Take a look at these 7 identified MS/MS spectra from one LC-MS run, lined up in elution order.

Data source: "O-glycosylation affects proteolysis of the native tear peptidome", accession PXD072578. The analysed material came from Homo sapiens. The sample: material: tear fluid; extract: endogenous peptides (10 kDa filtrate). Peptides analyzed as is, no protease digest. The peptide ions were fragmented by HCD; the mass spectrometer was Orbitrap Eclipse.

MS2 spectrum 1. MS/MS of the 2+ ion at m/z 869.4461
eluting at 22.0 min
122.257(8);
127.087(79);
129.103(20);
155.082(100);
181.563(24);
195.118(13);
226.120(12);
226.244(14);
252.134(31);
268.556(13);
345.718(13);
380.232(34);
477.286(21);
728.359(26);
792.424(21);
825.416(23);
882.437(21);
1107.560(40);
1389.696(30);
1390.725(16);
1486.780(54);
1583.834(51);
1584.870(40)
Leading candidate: GPPPPGKPQGPPPQGDKS, probability 90%
Modifications: none
Precursor error: -4.0 ppm
Intensity explained: 77%
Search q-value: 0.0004
Peak labels:
122.257(8) (unassigned);
127.087(79) (a2);
129.103(20) (unassigned);
155.082(100) (b2);
181.563(24) (unassigned);
195.118(13) (unassigned);
226.120(12) (int(PQ));
226.244(14) (unassigned);
252.134(31) (b3);
268.556(13) (unassigned);
345.718(13) (unassigned);
380.232(34) (int(PPGK));
477.286(21) (int(PPPGK));
728.359(26) (y7);
792.424(21) (y16++);
825.416(23) (y8);
882.437(21) (y9);
1107.560(40) (y11);
1389.696(30) (y14);
1390.725(16) (unassigned);
1486.780(54) (y15);
1583.834(51) (y16);
1584.870(40) (unassigned)

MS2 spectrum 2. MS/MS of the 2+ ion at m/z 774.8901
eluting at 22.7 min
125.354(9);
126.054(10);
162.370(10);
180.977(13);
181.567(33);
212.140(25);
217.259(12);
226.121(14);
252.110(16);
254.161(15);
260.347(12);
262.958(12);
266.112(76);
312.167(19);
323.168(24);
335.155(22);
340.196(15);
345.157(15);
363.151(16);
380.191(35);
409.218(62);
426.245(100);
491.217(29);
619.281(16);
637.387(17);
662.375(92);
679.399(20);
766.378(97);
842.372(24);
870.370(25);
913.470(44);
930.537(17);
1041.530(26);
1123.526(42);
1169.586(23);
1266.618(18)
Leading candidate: [Gln->pyro-Glu]-QGPPQQGGHPRPPRG, probability 90%
Modifications: cyclisation to pyroglutamate on the N-terminus
Precursor error: -3.2 ppm
Intensity explained: 74%
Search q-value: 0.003
From protein: Salivary acidic proline-rich phosphoprotein 1/2 (PRH1, P02810)
Peak labels:
125.354(9) (unassigned);
126.054(10) (unassigned);
162.370(10) (unassigned);
180.977(13) (unassigned);
181.567(33) (unassigned);
212.140(25) (unassigned);
217.259(12) (unassigned);
226.121(14) (unassigned);
252.110(16) (unassigned);
254.161(15) (int(PR));
260.347(12) (unassigned);
262.958(12) (unassigned);
266.112(76) (b3);
312.167(19) (y3-NH3);
323.168(24) (int(PPQ));
335.155(22) (unassigned);
340.196(15) (unassigned);
345.157(15) (b4-H2O);
363.151(16) (unassigned);
380.191(35) (int(GPPQ));
409.218(62) (y4-NH3);
426.245(100) (y4);
491.217(29) (b5);
619.281(16) (b6);
637.387(17) (unassigned);
662.375(92) (y6-NH3);
679.399(20) (y6);
766.378(97) (parent-NH3++);
842.372(24) (unassigned);
870.370(25) (b9);
913.470(44) (y9-NH3);
930.537(17) (unassigned);
1041.530(26) (y10-NH3);
1123.526(42) (b11);
1169.586(23) (y11-NH3);
1266.618(18) (y12-NH3)

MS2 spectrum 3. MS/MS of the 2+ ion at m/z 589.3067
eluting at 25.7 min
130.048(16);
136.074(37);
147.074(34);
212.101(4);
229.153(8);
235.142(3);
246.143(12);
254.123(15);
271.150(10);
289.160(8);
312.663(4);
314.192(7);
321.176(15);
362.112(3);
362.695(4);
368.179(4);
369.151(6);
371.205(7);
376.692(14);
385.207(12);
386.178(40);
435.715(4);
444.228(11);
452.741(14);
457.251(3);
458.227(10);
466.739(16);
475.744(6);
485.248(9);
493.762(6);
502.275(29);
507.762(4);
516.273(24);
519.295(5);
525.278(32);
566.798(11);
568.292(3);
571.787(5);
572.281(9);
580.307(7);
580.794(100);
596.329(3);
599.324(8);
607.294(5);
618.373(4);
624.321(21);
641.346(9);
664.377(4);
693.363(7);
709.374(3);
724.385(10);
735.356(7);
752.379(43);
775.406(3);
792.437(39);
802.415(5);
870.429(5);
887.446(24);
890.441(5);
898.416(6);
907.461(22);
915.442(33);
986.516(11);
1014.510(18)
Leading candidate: NRDVRQYVQ, probability 99%
Modifications: none
Precursor error: -1.0 ppm
Intensity explained: 69%
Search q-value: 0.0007
From protein: Lysozyme C (LYZ, P61626)
Peak labels:
130.048(16) (y1-NH3);
136.074(37) (imm. Y);
147.074(34) (y1);
212.101(4) (unassigned);
229.153(8) (unassigned);
235.142(3) (unassigned);
246.143(12) (y2);
254.123(15) (b2-NH3);
271.150(10) (b2);
289.160(8) (unassigned);
312.663(4) (b5-NH3++);
314.192(7) (unassigned);
321.176(15) (b5++);
362.112(3) (unassigned);
362.695(4) (unassigned);
368.179(4) (unassigned);
369.151(6) (b3-NH3);
371.205(7) (int(RDV));
376.692(14) (b6-NH3++);
385.207(12) (b6++);
386.178(40) (b3);
435.715(4) (unassigned);
444.228(11) (unassigned);
452.741(14) (unassigned);
457.251(3) (a4);
458.227(10) (b7-NH3++);
466.739(16) (b7++);
475.744(6) (unassigned);
485.248(9) (b4);
493.762(6) (unassigned);
502.275(29) (unassigned);
507.762(4) (b8-NH3++);
516.273(24) (b8++);
519.295(5) (unassigned);
525.278(32) (unassigned);
566.798(11) (unassigned);
568.292(3) (unassigned);
571.787(5) (unassigned);
572.281(9) (unassigned);
580.307(7) (parent-H2O++);
580.794(100) (parent-NH3++);
596.329(3) (unassigned);
599.324(8) (unassigned);
607.294(5) (unassigned);
618.373(4) (unassigned);
624.321(21) (b5-NH3);
641.346(9) (b5);
664.377(4) (unassigned);
693.363(7) (y5);
709.374(3) (unassigned);
724.385(10) (unassigned);
735.356(7) (unassigned);
752.379(43) (b6-NH3);
775.406(3) (y6-NH3);
792.437(39) (y6);
802.415(5) (unassigned);
870.429(5) (unassigned);
887.446(24) (unassigned);
890.441(5) (y7-NH3);
898.416(6) (unassigned);
907.461(22) (y7);
915.442(33) (b7-NH3);
986.516(11) (unassigned);
1014.510(18) (b8-NH3)

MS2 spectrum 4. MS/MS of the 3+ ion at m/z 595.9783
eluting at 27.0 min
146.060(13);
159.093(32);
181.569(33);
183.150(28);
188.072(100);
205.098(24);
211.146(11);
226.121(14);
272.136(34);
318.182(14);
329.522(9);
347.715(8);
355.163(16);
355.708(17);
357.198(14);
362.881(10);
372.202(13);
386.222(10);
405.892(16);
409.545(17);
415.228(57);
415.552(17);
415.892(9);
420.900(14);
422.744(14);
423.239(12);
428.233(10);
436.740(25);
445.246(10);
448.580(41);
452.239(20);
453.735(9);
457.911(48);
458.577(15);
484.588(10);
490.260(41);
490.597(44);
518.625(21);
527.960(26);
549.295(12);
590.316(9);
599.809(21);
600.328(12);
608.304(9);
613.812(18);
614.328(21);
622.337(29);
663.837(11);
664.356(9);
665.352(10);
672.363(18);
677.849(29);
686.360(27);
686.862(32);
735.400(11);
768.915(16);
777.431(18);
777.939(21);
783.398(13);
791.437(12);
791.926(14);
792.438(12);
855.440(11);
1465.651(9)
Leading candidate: RDRPARHPQEQPLW, probability 90%
Modifications: none
Precursor error: -2.9 ppm
Intensity explained: 29%
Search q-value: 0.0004
From protein: Proline-rich protein 4 (PRR4, Q16378)
Peak labels:
146.060(13) (unassigned);
159.093(32) (imm. W);
181.569(33) (unassigned);
183.150(28) (unassigned);
188.072(100) (unassigned);
205.098(24) (y1);
211.146(11) (unassigned);
226.121(14) (unassigned);
272.136(34) (b2);
318.182(14) (y2);
329.522(9) (unassigned);
347.715(8) (unassigned);
355.163(16) (int(PQE));
355.708(17) (unassigned);
357.198(14) (unassigned);
362.881(10) (unassigned);
372.202(13) (unassigned);
386.222(10) (unassigned);
405.892(16) (unassigned);
409.545(17) (unassigned);
415.228(57) (y3);
415.552(17) (unassigned);
415.892(9) (unassigned);
420.900(14) (unassigned);
422.744(14) (unassigned);
423.239(12) (unassigned);
428.233(10) (b3);
436.740(25) (b7-NH3++);
445.246(10) (b7++);
448.580(41) (unassigned);
452.239(20) (unassigned);
453.735(9) (unassigned);
457.911(48) (unassigned);
458.577(15) (unassigned);
484.588(10) (unassigned);
490.260(41) (unassigned);
490.597(44) (unassigned);
518.625(21) (unassigned);
527.960(26) (unassigned);
549.295(12) (b9-NH3++);
590.316(9) (parent-NH3+++);
599.809(21) (unassigned);
600.328(12) (unassigned);
608.304(9) (unassigned);
613.812(18) (b10-NH3++);
614.328(21) (unassigned);
622.337(29) (unassigned);
663.837(11) (unassigned);
664.356(9) (unassigned);
665.352(10) (unassigned);
672.363(18) (unassigned);
677.849(29) (b11-NH3++);
686.360(27) (b11++);
686.862(32) (b11++ iso1);
735.400(11) (b6-NH3);
768.915(16) (unassigned);
777.431(18) (unassigned);
777.939(21) (unassigned);
783.398(13) (unassigned);
791.437(12) (b13++);
791.926(14) (unassigned);
792.438(12) (unassigned);
855.440(11) (unassigned);
1465.651(9) (unassigned)

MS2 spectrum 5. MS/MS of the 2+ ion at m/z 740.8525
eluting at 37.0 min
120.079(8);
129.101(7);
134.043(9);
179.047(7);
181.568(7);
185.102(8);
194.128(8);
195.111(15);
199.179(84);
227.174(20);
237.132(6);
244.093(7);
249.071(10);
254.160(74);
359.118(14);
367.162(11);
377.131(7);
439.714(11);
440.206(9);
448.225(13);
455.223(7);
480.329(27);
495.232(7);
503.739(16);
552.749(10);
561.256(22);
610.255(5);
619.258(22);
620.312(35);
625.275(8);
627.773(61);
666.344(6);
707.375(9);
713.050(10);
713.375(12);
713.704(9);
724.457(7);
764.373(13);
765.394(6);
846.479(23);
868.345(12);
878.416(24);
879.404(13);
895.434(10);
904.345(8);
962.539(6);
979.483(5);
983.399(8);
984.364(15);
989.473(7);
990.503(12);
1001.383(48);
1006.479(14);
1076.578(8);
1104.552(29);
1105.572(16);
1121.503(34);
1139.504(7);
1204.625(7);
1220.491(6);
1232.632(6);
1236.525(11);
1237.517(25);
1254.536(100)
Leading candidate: LLPRPPGDSGNQDD, probability 99%
Modifications: none
Precursor error: -3.3 ppm
Intensity explained: 58%
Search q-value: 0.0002
From protein: Proline-rich protein 4 (PRR4, Q16378)
Peak labels:
120.079(8) (unassigned);
129.101(7) (unassigned);
134.043(9) (y1);
179.047(7) (unassigned);
181.568(7) (unassigned);
185.102(8) (unassigned);
194.128(8) (unassigned);
195.111(15) (int(PP));
199.179(84) (a2);
227.174(20) (b2);
237.132(6) (unassigned);
244.093(7) (int(QD));
249.071(10) (y2);
254.160(74) (int(PR));
359.118(14) (y3-H2O);
367.162(11) (int(PPGD));
377.131(7) (y3);
439.714(11) (unassigned);
440.206(9) (unassigned);
448.225(13) (unassigned);
455.223(7) (unassigned);
480.329(27) (b4);
495.232(7) (unassigned);
503.739(16) (unassigned);
552.749(10) (unassigned);
561.256(22) (unassigned);
610.255(5) (unassigned);
619.258(22) (y12-NH3++);
620.312(35) (int(PRPPGD));
625.275(8) (unassigned);
627.773(61) (y12++);
666.344(6) (unassigned);
707.375(9) (unassigned);
713.050(10) (unassigned);
713.375(12) (unassigned);
713.704(9) (unassigned);
724.457(7) (unassigned);
764.373(13) (unassigned);
765.394(6) (unassigned);
846.479(23) (b8);
868.345(12) (unassigned);
878.416(24) (unassigned);
879.404(13) (unassigned);
895.434(10) (unassigned);
904.345(8) (y9);
962.539(6) (unassigned);
979.483(5) (unassigned);
983.399(8) (unassigned);
984.364(15) (y10-NH3);
989.473(7) (unassigned);
990.503(12) (unassigned);
1001.383(48) (y10);
1006.479(14) (unassigned);
1076.578(8) (unassigned);
1104.552(29) (unassigned);
1105.572(16) (unassigned);
1121.503(34) (unassigned);
1139.504(7) (unassigned);
1204.625(7) (unassigned);
1220.491(6) (unassigned);
1232.632(6) (b12);
1236.525(11) (y12-H2O);
1237.517(25) (y12-NH3);
1254.536(100) (y12)

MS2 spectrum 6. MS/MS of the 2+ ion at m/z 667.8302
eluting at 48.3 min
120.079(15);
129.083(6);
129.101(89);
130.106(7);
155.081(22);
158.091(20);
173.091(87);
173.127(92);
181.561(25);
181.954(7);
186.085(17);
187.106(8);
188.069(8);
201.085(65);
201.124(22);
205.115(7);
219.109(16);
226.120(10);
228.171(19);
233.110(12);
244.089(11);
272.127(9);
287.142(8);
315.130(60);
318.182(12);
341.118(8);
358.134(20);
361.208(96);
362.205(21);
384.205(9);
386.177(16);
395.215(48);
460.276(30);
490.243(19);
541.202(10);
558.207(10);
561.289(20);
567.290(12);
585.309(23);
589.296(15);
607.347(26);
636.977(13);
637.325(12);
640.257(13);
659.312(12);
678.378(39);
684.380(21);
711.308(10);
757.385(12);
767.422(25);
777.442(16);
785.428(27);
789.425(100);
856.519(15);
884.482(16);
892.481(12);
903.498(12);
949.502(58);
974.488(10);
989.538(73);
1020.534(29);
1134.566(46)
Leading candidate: AENAGDVAFVKDV, probability 99%
Modifications: none
Precursor error: -4.2 ppm
Intensity explained: 42%
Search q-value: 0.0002
From protein: Lactotransferrin (LTF, P02788)
Peak labels:
120.079(15) (imm. F);
129.083(6) (unassigned);
129.101(89) (unassigned);
130.106(7) (unassigned);
155.081(22) (unassigned);
158.091(20) (unassigned);
173.091(87) (a2);
173.127(92) (unassigned);
181.561(25) (unassigned);
181.954(7) (unassigned);
186.085(17) (unassigned);
187.106(8) (unassigned);
188.069(8) (unassigned);
201.085(65) (b2);
201.124(22) (unassigned);
205.115(7) (unassigned);
219.109(16) (unassigned);
226.120(10) (unassigned);
228.171(19) (unassigned);
233.110(12) (y2);
244.089(11) (unassigned);
272.127(9) (unassigned);
287.142(8) (unassigned);
315.130(60) (b3);
318.182(12) (int(VAF));
341.118(8) (unassigned);
358.134(20) (int(NAGD));
361.208(96) (y3);
362.205(21) (unassigned);
384.205(9) (unassigned);
386.177(16) (unassigned);
395.215(48) (unassigned);
460.276(30) (y4);
490.243(19) (unassigned);
541.202(10) (unassigned);
558.207(10) (b6);
561.289(20) (unassigned);
567.290(12) (unassigned);
585.309(23) (unassigned);
589.296(15) (unassigned);
607.347(26) (y5);
636.977(13) (unassigned);
637.325(12) (unassigned);
640.257(13) (b7-NH3);
659.312(12) (parent-NH3++);
678.378(39) (y6);
684.380(21) (unassigned);
711.308(10) (b8-NH3);
757.385(12) (unassigned);
767.422(25) (unassigned);
777.442(16) (y7);
785.428(27) (unassigned);
789.425(100) (unassigned);
856.519(15) (unassigned);
884.482(16) (unassigned);
892.481(12) (y8);
903.498(12) (unassigned);
949.502(58) (y9);
974.488(10) (unassigned);
989.538(73) (unassigned);
1020.534(29) (y10);
1134.566(46) (y11)

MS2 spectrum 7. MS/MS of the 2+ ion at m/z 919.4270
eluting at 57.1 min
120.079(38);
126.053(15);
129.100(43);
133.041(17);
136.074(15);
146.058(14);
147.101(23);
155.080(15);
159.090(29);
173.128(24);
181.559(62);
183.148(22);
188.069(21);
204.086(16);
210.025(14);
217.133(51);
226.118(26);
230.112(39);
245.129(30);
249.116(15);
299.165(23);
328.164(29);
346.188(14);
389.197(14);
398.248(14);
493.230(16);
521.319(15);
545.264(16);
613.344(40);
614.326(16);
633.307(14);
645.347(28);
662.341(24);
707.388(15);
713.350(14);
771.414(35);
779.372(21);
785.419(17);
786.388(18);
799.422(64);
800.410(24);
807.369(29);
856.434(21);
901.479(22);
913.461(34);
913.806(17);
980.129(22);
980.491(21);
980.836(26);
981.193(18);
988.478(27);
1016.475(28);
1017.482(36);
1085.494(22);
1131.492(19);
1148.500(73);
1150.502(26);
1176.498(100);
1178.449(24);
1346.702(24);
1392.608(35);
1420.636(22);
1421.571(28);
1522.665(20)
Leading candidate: RLQSGAWGC[Carbamidomethyl]C[Carbamidomethyl]PFTQAV, probability 90%
Modifications: carbamidomethylation on C9 and carbamidomethylation on C10
Precursor error: -0.3 ppm
Intensity explained: 29%
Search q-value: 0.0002
From protein: Progranulin (GRN, P28799)
Peak labels:
120.079(38) (imm. F);
126.053(15) (unassigned);
129.100(43) (unassigned);
133.041(17) (imm. C(cam));
136.074(15) (unassigned);
146.058(14) (unassigned);
147.101(23) (unassigned);
155.080(15) (unassigned);
159.090(29) (imm. W);
173.128(24) (unassigned);
181.559(62) (unassigned);
183.148(22) (unassigned);
188.069(21) (unassigned);
204.086(16) (unassigned);
210.025(14) (unassigned);
217.133(51) (unassigned);
226.118(26) (unassigned);
230.112(39) (unassigned);
245.129(30) (unassigned);
249.116(15) (unassigned);
299.165(23) (unassigned);
328.164(29) (unassigned);
346.188(14) (unassigned);
389.197(14) (unassigned);
398.248(14) (b3);
493.230(16) (unassigned);
521.319(15) (unassigned);
545.264(16) (unassigned);
613.344(40) (b6);
614.326(16) (unassigned);
633.307(14) (unassigned);
645.347(28) (unassigned);
662.341(24) (y6);
707.388(15) (unassigned);
713.350(14) (unassigned);
771.414(35) (unassigned);
779.372(21) (unassigned);
785.419(17) (unassigned);
786.388(18) (unassigned);
799.422(64) (b7);
800.410(24) (unassigned);
807.369(29) (unassigned);
856.434(21) (b8);
901.479(22) (unassigned);
913.461(34) (unassigned);
913.806(17) (unassigned);
980.129(22) (unassigned);
980.491(21) (unassigned);
980.836(26) (unassigned);
981.193(18) (unassigned);
988.478(27) (a9);
1016.475(28) (b9);
1017.482(36) (unassigned);
1085.494(22) (unassigned);
1131.492(19) (unassigned);
1148.500(73) (a10);
1150.502(26) (unassigned);
1176.498(100) (b10);
1178.449(24) (unassigned);
1346.702(24) (unassigned);
1392.608(35) (unassigned);
1420.636(22) (b12);
1421.571(28) (unassigned);
1522.665(20) (unassigned)